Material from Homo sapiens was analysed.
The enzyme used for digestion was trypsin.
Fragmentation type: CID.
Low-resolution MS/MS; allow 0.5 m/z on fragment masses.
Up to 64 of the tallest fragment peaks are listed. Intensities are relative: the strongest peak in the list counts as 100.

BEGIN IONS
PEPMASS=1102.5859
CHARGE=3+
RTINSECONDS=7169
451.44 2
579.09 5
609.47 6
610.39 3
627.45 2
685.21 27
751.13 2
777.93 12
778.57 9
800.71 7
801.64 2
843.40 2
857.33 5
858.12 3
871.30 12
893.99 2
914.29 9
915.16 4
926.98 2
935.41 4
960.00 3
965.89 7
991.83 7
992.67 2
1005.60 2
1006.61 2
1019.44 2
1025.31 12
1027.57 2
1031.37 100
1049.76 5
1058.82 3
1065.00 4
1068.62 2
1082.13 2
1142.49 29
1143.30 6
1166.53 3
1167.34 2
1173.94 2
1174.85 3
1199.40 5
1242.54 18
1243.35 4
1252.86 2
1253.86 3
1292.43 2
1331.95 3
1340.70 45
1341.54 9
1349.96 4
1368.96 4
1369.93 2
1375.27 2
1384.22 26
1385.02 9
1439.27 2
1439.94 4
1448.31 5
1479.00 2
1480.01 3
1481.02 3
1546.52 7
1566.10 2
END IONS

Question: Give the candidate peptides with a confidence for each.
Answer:
- NTPVQSPVSLGEDLQWWPDK(+304.21)DGTK(+304.21) (firm, 99%)

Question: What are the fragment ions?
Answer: y22+++ = 1031.37 | y18++ = 1340.70 | y14++ = 1142.49 | y7++ = 685.21 | y19++ = 1384.22 | y16++ = 1242.54 | y22-H2O+++ or y22-NH3+++ = 1025.31 | y8++ = 777.93 | y9++ = 871.30 | y3 = 609.47 | y3 13C = 610.39 | b10-NH3 = 1006.61 | b6 = 627.45